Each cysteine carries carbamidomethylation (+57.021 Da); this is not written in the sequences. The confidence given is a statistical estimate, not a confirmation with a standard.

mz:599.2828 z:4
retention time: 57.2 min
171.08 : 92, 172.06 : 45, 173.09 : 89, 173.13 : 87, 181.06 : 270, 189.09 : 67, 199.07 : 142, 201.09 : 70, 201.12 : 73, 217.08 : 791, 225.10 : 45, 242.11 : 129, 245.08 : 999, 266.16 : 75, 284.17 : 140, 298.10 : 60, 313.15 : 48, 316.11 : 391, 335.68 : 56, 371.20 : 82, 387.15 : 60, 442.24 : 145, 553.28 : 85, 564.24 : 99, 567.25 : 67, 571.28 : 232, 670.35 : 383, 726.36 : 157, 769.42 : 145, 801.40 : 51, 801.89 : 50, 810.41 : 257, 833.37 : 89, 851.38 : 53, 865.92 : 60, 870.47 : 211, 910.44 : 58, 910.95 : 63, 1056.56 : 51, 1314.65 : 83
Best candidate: DEAASTAEPAHEESVTVVEASHK, 99%
Modified residues: none | Theoretical neutral mass: 2393.0983 Da | Precursor error: +1.6 ppm | Cleavages seen: 15 of 22 | From protein: 32 kDa GBP (lec-2, Q20684) | Location: 771-793 | Organism: Caenorhabditis elegans | Neutral mass: 2393.102 Da
Identified fragments: 245.08: b2; 217.08: a2; 316.11: b3; 670.35: y6; 810.41: y15(2+); 571.28: y5; 870.47: y8; 726.36: y13(2+); 769.42: y7; 442.24: y4; 284.17: y2; 564.24: internal PAHEE; 171.08: internal ST-H2O; 173.09: internal TA; 173.13: internal VT-CO; 553.28: y5-H2O; 1314.65: y12; 371.20: y3; 266.16: y2-H2O; 201.12: internal VT; 201.09: internal EA; 189.09: internal ST; 387.15: b4; 298.10: b3-H2O; 865.92: y16-H2O(2+); 910.44: y17(2+); 335.68: y6(2+); 1056.56: y10; 801.40: y15-H2O(2+); 801.89: y15-NH3(2+); 225.10: internal SH

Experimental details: Organisms in this study: Caenorhabditis elegans and Homo sapiens. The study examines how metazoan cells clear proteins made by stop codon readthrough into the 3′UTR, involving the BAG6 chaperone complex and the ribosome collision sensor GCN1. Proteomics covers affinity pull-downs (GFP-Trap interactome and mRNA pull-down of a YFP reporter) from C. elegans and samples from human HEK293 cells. For digestion, trypsin was used. How were the spectra acquired? On Q Exactive HF, using HCD.